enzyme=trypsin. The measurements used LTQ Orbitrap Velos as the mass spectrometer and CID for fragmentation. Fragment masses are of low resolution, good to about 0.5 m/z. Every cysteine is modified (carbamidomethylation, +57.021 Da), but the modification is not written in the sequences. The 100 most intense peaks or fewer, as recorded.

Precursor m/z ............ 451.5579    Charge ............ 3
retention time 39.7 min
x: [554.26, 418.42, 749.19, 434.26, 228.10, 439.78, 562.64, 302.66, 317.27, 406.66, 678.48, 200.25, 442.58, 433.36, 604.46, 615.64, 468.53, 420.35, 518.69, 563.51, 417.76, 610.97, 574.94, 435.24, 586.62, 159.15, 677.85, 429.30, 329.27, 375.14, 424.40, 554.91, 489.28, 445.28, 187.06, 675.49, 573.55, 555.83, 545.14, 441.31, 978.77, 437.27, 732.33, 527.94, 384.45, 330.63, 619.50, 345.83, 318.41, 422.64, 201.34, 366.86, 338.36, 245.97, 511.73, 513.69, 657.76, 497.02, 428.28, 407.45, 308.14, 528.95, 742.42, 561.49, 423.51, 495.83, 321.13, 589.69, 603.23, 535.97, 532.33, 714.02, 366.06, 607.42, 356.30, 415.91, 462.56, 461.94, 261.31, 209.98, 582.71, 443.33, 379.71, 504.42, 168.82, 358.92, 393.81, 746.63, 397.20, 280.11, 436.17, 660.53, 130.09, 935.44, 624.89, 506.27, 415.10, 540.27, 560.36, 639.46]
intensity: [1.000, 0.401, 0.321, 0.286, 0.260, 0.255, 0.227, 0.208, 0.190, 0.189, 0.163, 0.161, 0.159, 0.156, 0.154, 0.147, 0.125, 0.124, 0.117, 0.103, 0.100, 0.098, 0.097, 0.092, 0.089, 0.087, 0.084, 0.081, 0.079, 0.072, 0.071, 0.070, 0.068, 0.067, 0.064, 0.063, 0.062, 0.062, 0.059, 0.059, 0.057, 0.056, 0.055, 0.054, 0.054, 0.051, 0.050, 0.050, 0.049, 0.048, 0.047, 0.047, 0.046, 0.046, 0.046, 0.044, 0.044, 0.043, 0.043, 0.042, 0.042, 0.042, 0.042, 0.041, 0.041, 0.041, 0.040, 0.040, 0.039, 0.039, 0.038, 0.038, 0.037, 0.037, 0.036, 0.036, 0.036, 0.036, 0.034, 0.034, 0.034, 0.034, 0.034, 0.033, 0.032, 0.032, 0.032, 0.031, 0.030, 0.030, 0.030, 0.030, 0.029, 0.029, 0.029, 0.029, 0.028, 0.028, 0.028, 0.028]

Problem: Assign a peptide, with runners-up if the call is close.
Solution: NIDYTAAWTAAR - 99%

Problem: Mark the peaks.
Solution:
m/z 317.27: y3+
m/z 418.42: y4+
m/z 604.46: y5+
m/z 302.66: y5++
m/z 675.49: y6+
m/z 506.27: b4+
m/z 607.42: b5+
m/z 678.48: b6+
m/z 749.19: b7+
m/z 935.44: b8+
m/z 468.53: b8++
m/z 518.69: b9++
m/z 554.26: b10++
m/z 610.97: y11-H2O++
m/z 200.25: a2+
m/z 228.10: b2+ or y2-H2O+
m/z 159.15: imm. W

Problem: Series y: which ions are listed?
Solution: y3, y4, y5 and y6.

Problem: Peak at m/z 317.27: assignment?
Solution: At m/z 317.27: y3+, corresponding to the last 3 residues (AAR), charge 1+.

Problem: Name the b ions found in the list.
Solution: b4, b5, b6, b7, b8, b9 and b10.